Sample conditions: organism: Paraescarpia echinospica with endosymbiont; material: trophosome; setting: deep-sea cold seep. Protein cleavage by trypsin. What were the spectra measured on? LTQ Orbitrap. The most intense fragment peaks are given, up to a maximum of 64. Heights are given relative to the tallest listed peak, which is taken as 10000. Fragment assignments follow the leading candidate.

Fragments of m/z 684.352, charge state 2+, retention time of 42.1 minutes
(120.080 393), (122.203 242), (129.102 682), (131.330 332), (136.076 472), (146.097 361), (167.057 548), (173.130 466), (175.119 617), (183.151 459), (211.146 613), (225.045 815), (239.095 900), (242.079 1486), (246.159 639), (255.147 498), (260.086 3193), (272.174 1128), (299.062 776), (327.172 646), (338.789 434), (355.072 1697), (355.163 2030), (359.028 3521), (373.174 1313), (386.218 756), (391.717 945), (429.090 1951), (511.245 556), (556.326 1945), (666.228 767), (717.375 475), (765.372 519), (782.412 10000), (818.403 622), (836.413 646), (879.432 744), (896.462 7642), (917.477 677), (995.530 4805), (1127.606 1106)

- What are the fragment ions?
  175.119: y_1
242.079: b_3-18
255.147: y_2-17
260.086: b_3
272.174: y_2
355.163: b_4-18
373.174: b_4
386.218: y_3
391.717: y_7^2+
556.326: y_5
782.412: y_7
879.432: y_8-17
896.462: y_8
995.530: y_9

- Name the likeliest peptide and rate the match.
  DGSIVNPEGINPR
Chance of being right: 99%

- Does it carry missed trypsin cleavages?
  The peptide contains none.

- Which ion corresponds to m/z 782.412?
  At m/z 782.412: y_7, corresponding to the last 7 residues (PEGINPR), charge 1+.

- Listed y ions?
  y1, y2, y3, y5, y7, y8 and y9.